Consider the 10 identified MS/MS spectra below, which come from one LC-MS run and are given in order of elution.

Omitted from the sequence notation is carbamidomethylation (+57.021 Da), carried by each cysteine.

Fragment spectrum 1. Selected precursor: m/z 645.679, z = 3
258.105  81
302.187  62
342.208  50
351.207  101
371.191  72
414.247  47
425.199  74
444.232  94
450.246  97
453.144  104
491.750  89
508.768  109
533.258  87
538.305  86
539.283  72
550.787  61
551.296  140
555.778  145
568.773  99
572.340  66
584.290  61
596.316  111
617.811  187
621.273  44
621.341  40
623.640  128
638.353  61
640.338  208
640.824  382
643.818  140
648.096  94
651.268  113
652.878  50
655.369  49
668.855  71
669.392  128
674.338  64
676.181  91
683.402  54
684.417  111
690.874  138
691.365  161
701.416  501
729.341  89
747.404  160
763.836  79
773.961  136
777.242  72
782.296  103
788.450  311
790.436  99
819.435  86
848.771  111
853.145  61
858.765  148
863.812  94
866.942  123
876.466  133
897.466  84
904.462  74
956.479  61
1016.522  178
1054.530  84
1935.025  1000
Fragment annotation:
701.416 y6
351.207 y6++
788.450 y7
1016.522 y9
508.768 y9++
640.824 y11++
655.369 b6
617.811 b11++
683.402 y6-H2O
342.208 y6-H2O++
550.787 y10-NH3++
866.942 y15-NH3++
538.305 b5-H2O
539.283 b5-NH3
638.353 b6-NH3
371.191 int. QEL
Rank 1: GKQELVYTNNSPDTLKK (prob. 90%)

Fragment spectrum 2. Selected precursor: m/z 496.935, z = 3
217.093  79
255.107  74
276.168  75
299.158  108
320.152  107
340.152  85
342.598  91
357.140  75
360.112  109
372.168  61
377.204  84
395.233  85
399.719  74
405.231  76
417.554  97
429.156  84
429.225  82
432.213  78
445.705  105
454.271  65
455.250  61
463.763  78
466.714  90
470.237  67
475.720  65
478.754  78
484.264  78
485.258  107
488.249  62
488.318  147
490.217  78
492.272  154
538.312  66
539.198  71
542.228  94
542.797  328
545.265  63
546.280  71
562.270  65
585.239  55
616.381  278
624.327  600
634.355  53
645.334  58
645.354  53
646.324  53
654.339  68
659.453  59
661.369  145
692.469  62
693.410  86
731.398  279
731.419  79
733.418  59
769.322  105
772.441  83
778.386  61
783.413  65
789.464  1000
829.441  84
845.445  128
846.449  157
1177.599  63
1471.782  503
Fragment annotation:
789.464 y6
395.233 y6++
463.763 y7++
492.272 y8++
542.797 y9++
624.327 y10++
276.168 y2-H2O
455.250 y7-NH3++
488.249 b4-H2O
545.265 b5-H2O
1177.599 b10-H2O
Rank 1: QIYTGHPLREFK (prob. 90%)

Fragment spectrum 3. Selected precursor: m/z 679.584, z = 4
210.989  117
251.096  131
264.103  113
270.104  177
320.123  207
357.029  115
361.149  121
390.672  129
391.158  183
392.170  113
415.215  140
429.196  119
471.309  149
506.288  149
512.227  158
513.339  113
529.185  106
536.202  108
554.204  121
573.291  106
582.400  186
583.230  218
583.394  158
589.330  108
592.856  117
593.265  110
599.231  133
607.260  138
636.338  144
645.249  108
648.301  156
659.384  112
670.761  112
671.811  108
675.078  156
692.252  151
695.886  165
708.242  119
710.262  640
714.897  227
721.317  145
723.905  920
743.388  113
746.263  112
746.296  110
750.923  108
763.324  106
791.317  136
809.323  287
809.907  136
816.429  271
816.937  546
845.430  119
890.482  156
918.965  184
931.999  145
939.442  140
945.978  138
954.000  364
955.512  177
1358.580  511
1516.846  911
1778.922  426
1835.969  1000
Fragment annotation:
582.400 y5
659.384 y11++
1516.846 y14
506.288 y14+++
816.429 y15++
1778.922 y16
1835.969 y17
954.000 y18++
636.338 y18+++
710.262 b6
809.323 b7
592.856 y10-H2O++
714.897 y13-NH3++
692.252 b6-H2O
791.317 b7-H2O
675.078 p-H2O++++
320.123 int. GFD
Rank 1: SEDYSQVAGFDAGADDYITKPIKPK (prob. 90%)

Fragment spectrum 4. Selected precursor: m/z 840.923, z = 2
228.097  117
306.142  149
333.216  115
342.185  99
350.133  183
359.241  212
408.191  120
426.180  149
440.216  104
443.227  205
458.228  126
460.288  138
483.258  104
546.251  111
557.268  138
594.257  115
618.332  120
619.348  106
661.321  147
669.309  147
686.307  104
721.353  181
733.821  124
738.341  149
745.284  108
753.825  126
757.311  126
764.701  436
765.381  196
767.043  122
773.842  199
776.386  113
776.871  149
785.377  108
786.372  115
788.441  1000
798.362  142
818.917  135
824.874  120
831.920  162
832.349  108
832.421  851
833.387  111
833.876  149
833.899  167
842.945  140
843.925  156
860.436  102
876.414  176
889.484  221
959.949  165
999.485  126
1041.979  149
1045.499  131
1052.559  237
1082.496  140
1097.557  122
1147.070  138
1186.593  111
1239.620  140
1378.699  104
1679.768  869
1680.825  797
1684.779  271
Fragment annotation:
359.241 y3
618.332 y6
788.441 y8
889.484 y9
1052.559 y10
443.227 b4
661.321 y13-H2O++
1045.499 b10-H2O
831.920 p-H2O++
832.421 p-NH3++
1680.825 p
350.133 int. GEY
Rank 1: INNTGEYTGIGAMIAR (prob. 90%)

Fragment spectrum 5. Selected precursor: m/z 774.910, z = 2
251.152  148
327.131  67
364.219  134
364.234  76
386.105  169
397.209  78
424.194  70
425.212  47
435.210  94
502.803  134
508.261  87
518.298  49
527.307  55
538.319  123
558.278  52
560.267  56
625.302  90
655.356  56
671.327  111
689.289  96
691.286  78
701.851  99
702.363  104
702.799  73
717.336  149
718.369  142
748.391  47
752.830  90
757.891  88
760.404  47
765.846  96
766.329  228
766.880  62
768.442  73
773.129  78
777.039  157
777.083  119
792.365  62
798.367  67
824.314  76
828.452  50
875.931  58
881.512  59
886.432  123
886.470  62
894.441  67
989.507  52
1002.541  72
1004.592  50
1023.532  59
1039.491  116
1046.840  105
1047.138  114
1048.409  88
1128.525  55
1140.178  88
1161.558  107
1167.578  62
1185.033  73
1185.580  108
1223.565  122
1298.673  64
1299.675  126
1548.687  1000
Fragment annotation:
1185.580 y9
1298.673 y10
718.369 y11++
251.152 b2
364.234 b3
527.307 b4
655.356 b5
768.442 b6
881.512 b7
1167.578 y9-H2O
Rank 1: LHLYQILSNEYR (prob. 90%)

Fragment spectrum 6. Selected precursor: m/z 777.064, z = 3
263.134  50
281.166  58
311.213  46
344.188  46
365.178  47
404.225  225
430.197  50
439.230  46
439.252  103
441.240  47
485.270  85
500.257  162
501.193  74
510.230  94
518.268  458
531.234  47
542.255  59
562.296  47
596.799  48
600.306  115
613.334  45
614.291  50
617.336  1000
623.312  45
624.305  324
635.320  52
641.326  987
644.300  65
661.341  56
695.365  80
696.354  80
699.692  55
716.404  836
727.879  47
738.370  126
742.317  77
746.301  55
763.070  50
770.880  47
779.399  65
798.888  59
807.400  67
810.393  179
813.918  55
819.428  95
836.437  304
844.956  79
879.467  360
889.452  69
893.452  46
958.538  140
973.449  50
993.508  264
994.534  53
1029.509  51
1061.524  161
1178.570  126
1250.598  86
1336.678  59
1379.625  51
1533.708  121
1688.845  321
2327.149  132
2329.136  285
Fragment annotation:
404.225 y3
518.268 y4
617.336 y5
716.404 y6
879.467 y7
993.508 y8
1688.845 y15
641.326 b6
738.370 b7
1336.678 b13
500.257 y4-H2O
600.306 y5-NH3
623.312 b6-H2O
624.305 b6-NH3
819.428 b8-H2O
613.334 a6
439.252 int. PVIE
Rank 1: VDLQGQPVIEADANYVVNTQR (prob. 90%)

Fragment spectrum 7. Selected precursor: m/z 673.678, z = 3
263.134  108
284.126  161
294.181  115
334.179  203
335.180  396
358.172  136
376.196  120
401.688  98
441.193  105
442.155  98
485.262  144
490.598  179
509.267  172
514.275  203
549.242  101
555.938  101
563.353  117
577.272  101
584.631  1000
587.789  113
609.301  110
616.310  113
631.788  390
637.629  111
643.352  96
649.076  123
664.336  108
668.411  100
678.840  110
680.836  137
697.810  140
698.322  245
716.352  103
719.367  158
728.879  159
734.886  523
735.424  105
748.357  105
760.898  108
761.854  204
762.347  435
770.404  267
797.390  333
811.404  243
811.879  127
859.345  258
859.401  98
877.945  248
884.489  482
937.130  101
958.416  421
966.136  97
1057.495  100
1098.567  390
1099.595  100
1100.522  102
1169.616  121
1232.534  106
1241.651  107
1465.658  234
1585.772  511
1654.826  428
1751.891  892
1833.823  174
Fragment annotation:
668.411 y6
884.489 y8
1098.567 y10
1169.616 y11
263.134 b2
334.179 b3
719.367 y14-H2O++
762.347 b7-NH3
Rank 1: VYAVMNTAADVTDLHLASK (prob. 90%)

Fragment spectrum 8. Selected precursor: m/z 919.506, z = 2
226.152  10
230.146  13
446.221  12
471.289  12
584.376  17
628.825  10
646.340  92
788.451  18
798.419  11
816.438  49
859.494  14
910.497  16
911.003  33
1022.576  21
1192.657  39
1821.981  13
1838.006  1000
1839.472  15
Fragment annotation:
471.289 y4
584.376 y5
859.494 y7
1022.576 y8
1192.657 y10
230.146 b2
446.221 b4
646.340 b6
816.438 b8
226.152 y2-H2O
798.419 b8-H2O
910.497 p-H2O++
911.003 p-NH3++
Rank 1: TKTDSLGIYQFLNIPK (prob. 90%)

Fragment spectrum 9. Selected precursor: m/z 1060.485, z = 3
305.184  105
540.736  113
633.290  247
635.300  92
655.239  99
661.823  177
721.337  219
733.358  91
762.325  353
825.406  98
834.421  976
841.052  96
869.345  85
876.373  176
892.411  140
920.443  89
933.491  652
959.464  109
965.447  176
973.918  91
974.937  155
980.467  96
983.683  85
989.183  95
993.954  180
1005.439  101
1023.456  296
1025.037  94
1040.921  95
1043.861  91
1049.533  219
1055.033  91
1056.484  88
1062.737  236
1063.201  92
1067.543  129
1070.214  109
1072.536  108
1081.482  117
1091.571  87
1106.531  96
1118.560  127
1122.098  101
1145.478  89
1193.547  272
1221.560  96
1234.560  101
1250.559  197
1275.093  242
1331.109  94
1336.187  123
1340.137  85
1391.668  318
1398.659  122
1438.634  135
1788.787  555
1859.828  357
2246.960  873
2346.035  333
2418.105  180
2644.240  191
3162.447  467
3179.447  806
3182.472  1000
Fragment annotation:
305.184 y3
721.337 y7
834.421 y8
933.491 y9
1118.560 y11
1391.668 y14
965.447 y19++
993.954 y20++
2418.105 y24
633.290 b6
762.325 b7
876.373 b8
1193.547 b11
1250.559 b12
1788.787 b17
1859.828 b18
2246.960 b22
2346.035 b23
1005.439 b9-H2O
3179.447 p
Rank 1: FDEGALENFGLGFGGNYASDNAVLDSDVTGK (prob. 90%)

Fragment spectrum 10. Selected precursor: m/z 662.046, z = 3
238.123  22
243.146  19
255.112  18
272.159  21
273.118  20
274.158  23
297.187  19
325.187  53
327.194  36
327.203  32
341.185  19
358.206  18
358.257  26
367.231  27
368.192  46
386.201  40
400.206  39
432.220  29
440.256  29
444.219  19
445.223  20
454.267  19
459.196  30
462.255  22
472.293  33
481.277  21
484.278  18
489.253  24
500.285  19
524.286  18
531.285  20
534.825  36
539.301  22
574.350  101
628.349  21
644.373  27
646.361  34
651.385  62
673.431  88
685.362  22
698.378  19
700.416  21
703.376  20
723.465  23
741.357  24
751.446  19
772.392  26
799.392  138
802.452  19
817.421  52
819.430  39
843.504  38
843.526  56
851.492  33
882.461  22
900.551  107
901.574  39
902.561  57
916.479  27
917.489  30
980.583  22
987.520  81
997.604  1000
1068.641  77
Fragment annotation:
574.350 y5
673.431 y6
843.526 y8
900.551 y9
997.604 y10
1068.641 y11
534.825 y11++
273.118 b4
386.201 b5
646.361 b7
703.376 b8
817.421 b9
916.479 b10
987.520 b11
980.583 y10-NH3
255.112 b4-H2O
368.192 b5-H2O
481.277 b6-H2O
628.349 b7-H2O
685.362 b8-H2O
358.206 a5
272.159 int. SAL
325.187 int. VAPG
327.203 int. IVN
432.220 int. LFGN
917.489 b10 isotope
Rank 1: GGSALLFGNVAPGGIVNLVTK (prob. 99%)

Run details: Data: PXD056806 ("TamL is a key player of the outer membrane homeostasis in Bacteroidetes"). Sample: Flavobacterium johnsoniae. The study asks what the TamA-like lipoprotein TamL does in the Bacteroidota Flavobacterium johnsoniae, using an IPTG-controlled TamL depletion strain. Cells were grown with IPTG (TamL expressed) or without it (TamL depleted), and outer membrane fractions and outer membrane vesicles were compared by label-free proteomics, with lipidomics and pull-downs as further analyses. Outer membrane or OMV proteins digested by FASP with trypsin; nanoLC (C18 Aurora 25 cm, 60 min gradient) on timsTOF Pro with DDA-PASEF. For digestion, trypsin was used. Data acquired on timsTOF Pro.